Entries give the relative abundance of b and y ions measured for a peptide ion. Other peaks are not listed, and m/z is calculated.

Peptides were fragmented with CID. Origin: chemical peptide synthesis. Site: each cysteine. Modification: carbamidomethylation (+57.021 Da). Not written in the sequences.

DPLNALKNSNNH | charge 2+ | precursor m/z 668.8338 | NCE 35
213.087[30] [b2];270.120[30] [y2];326.171[70] [b3];357.170[20] [y6^2];376.719[20] [b7^2];384.163[30] [y3];413.712[20] [y7^2];433.740[10] [b8^2];440.214[120] [b4];449.230[30] [y8^2];
471.195[60] [y4];477.256[50] [b9^2];506.252[110] [y9^2];511.251[100] [b5];534.278[30] [b10^2];562.794[150] [y10^2];585.238[150] [y5];591.299[130] [b11^2];611.320[1000] [y11^2];624.335[280] [b6];
713.333[140] [y6];752.430[50] [b7];826.417[150] [y7];866.473[50] [b8];897.454[100] [y8];953.505[40] [b9];1011.497[90] [y9];1067.548[50] [b10];1124.581[20] [y10];1181.591[110] [b11]

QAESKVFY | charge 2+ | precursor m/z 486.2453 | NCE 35
182.081[1000] [y1];200.103[57] [b2];329.146[686] [b3];386.697[343] [y6^2];395.708[943] [b7^2];428.218[229] [y3];544.273[29] [b5];556.313[171] [y4];643.345[343] [y5];772.388[257] [y6];
790.409[286] [b7];843.425[57] [y7]